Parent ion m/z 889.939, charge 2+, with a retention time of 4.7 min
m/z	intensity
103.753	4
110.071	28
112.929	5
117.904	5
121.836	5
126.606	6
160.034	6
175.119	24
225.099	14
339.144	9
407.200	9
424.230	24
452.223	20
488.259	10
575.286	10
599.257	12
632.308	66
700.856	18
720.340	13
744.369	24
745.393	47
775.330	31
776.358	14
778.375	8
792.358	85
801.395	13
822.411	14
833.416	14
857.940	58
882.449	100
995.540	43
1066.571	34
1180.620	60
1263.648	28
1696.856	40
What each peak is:
* 110.071 = H immonium
* 175.119 = y1
* 225.099 = internal SH
* 424.230 = a4
* 452.223 = b4
* 488.259 = y4
* 575.286 = y5
* 599.257 = b5
* 632.308 = y6
* 720.340 = b7-CH4SO
* 745.393 = y7
* 857.940 = prec-CH4SO^2
* 882.449 = y8
* 995.540 = y9
* 1066.571 = y10
* 1180.620 = y11
* 1263.648 = y12-CH4SO
Best match: LNSHM(ox)NALHLGSQANR, 99%
Modified residues: oxidation on M5 | Elemental formula: C72H119N27O24S | Monoisotopic mass: 1777.8642 Da | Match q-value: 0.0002

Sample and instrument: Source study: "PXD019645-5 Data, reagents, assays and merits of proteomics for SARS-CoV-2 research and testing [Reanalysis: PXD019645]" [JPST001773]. The sample was digested using trypsin. The peptides were measured on Orbitrap Fusion Lumos.